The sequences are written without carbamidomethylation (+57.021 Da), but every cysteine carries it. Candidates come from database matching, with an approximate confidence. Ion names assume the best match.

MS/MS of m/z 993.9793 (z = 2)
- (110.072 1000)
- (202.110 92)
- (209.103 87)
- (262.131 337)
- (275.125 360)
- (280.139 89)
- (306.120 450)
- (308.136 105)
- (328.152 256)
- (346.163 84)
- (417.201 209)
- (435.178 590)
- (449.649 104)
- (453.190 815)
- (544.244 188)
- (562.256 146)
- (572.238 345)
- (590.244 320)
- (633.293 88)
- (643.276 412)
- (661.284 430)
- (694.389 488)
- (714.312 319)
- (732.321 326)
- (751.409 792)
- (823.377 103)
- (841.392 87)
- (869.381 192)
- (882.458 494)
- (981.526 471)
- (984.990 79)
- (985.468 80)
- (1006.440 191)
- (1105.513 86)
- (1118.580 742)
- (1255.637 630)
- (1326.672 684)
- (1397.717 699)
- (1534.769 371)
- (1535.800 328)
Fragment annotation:
- 694.389: y6+
- 751.409: y7+
- 882.458: y8+
- 981.526: y9+
- 1118.580: y10+
- 1255.637: y11+
- 1326.672: y12+
- 1397.717: y13+
- 1534.769: y14+
- 453.190: b3+
- 590.244: b4+
- 661.284: b5+
- 732.321: b6+
- 869.381: b7+
- 1006.440: b8+
- 1105.513: b9+
- 435.178: b3-H2O+
- 572.238: b4-H2O+
- 643.276: b5-H2O+
- 714.312: b6-H2O+
- 562.256: a4+
- 633.293: a5+
- 985.468: prec-NH3++
- 209.103: int(HA)
- 275.125: int(HH)
- 280.139: int(HAA)
- 346.163: int(HHA)
- 417.201: int(HHAA)
- 110.072: imm(H)
Possible identities:
1) EWHHAAHHVMGPPLRPD 99%
Mods: none
Molecular formula: C89H127N29O22S
Theoretical neutral mass: 1985.9431 Da
Matched intensity: 84%
Backbone bonds with an ion: 9 of 16
Species: Homo sapiens
Order not fixed by the main ion series: E1-H3, P12-D17

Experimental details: The sample was obtained from Homo sapiens. Fragmentation was done with HCD.